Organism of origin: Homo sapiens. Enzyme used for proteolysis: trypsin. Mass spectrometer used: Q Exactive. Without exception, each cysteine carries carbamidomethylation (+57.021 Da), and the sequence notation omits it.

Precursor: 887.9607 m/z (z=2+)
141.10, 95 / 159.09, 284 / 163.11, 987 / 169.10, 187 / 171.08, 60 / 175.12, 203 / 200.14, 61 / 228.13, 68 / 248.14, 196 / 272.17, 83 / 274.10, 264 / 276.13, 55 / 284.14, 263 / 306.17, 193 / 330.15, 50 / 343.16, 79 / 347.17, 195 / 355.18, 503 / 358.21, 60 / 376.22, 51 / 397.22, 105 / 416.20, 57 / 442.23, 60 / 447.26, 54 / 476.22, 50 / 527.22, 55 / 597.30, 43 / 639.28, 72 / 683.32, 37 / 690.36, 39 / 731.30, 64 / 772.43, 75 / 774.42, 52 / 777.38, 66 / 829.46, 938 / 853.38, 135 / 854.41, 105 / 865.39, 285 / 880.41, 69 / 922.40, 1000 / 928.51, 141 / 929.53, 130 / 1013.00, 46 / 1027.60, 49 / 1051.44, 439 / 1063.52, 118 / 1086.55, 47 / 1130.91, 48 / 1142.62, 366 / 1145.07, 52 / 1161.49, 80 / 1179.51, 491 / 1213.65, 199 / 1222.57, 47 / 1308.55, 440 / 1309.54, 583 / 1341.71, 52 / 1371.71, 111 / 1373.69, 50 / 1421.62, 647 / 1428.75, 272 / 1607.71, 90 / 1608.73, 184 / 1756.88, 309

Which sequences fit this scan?
QFASQAN[+0.9840]VVGPWIQTK
Posterior probability: 99%
Other candidates: nothing close

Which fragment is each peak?
829.46: y7+
1142.62: y10+
159.09: immonium W
1428.75: y13+
1213.65: y11+
248.14: a2+
347.17: b3+
928.51: y8+
397.22: int(PWI)
772.43: y6+
731.30: b7-NH3+
358.21: y3-H2O+
416.20: b4-H2O+
276.13: b2+
1341.71: y12+
376.22: y3+
330.15: b3-NH3+
1027.60: y9+